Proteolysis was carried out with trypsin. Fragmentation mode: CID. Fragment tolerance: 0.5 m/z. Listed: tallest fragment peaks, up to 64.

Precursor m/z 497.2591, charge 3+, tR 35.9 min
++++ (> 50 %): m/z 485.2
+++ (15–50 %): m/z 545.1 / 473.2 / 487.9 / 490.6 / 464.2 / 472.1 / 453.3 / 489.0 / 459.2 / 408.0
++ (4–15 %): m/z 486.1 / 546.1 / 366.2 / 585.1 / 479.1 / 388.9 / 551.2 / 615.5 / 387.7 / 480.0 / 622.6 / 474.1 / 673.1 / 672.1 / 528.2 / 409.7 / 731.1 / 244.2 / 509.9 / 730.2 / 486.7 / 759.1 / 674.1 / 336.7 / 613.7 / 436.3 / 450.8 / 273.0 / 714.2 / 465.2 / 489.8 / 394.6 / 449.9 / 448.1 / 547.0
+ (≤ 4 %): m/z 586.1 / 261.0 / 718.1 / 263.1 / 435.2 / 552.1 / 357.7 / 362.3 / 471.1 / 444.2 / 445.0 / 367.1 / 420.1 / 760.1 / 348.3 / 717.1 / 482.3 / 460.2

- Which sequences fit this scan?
  DKEVISSWGVQNK
Estimated probability: 0.99

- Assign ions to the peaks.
  m/z 261.0: y2
m/z 366.2: y6^2+
m/z 388.9: y3
m/z 453.3: y8^2+
m/z 464.2: b8-H2O^2+
m/z 472.1: b4
m/z 473.2: b8^2+
m/z 545.1: y5
m/z 546.1: y5 M+1
m/z 551.2: b10^2+
m/z 585.1: b5
m/z 586.1: b5 M+1
m/z 731.1: y6

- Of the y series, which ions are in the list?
  y2, y3, y5, y6 and y8.

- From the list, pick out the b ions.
  b4, b5, b8 and b10.

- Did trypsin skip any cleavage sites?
  The enzyme failed to cut after K2, giving a count of 1.

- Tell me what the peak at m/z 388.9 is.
  The ion y3 accounts for m/z 388.9: the last 3 residues (QNK), charge 1+.